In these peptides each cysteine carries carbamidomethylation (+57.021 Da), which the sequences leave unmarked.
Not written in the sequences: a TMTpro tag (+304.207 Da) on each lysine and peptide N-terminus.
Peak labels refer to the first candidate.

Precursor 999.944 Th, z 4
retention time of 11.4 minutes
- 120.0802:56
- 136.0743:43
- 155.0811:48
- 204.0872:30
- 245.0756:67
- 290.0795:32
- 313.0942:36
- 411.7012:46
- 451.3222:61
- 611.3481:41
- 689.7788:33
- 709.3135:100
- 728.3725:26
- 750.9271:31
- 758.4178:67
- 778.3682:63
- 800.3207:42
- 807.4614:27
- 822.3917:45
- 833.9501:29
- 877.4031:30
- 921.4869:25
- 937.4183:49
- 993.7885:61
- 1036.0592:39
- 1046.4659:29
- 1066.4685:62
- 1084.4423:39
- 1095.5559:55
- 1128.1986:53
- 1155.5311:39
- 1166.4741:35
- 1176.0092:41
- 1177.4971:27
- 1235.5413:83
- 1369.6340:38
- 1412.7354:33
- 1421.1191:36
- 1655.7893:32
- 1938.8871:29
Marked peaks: 120.0802 -> immonium F, 136.0743 -> immonium Y, 451.3222 -> y1, 611.3481 -> y2, 709.3135 -> b3, 758.4178 -> y3, 822.3917 -> b4, 921.4869 -> y4, 937.4183 -> b5, 1066.4685 -> b6, 1095.5559 -> y6, 1235.5413 -> y19++
Shortlist:
* CEDIDECSTIPGICEGGECTNTVSSYFCK, 90%
Cleavages seen: 10 of 28
Protein: Fibrillin-1 (FBN1, P35555)
Residues: 286-314
Protein's organism: Homo sapiens
Neutral mass: 3995.747 Da
Residues the ladder does not order: C1-D3, C7-I10, P11-V23

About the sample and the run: The biological source of the sample is Homo sapiens. Experimental condition: run type: fraction series; material: spinal cord tissue; extract: high-pH reversed-phase peptide fraction; fraction: 58. The protease used was trypsin. MS instrument: Orbitrap Astral | fragmentation: HCD.